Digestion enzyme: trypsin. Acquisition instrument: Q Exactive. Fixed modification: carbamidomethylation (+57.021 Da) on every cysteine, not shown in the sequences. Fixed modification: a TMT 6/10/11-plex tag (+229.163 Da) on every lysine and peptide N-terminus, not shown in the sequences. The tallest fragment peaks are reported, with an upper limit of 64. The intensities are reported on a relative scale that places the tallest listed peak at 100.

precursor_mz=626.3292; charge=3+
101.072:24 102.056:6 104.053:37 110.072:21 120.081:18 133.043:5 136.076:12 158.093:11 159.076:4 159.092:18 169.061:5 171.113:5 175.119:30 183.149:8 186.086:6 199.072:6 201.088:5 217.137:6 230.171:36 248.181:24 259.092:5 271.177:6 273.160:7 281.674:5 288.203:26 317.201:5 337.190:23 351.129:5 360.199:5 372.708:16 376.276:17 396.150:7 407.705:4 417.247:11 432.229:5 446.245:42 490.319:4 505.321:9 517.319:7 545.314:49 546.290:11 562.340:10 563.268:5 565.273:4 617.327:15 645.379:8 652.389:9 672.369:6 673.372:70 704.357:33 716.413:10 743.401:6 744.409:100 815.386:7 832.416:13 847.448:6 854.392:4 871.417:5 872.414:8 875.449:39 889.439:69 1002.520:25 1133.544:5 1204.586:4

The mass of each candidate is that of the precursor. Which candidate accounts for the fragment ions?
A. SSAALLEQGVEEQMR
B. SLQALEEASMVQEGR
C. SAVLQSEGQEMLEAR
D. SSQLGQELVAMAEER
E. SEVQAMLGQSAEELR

E

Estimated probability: 0.99
Fragment annotation: 175.119 = y1 | 288.203 = y2 | 417.247 = y3 | 546.290 = y4 | 617.327 = y5 | 704.357 = y6 | 832.416 = y7 | 889.439 = y8 | 1002.520 = y9 | 317.201 = b1 | 446.245 = b2 | 545.314 = b3 | 673.372 = b4 | 744.409 = b5 | 875.449 = b6 | 158.093 = y1-NH3 | 271.177 = y2-NH3 | 815.386 = y7-NH3 | 407.705 = y7-H2O 2+ | 872.414 = y8-NH3 | 517.319 = a3 | 645.379 = a4 | 716.413 = a5 | 159.076 = int. SA | 171.113 = int. LG | 186.086 = int. GQ | 201.088 = int. AE | 259.092 = int. EE | 101.072 = immonium Q | 102.056 = immonium E | 104.053 = immonium M | 230.171 = whole tag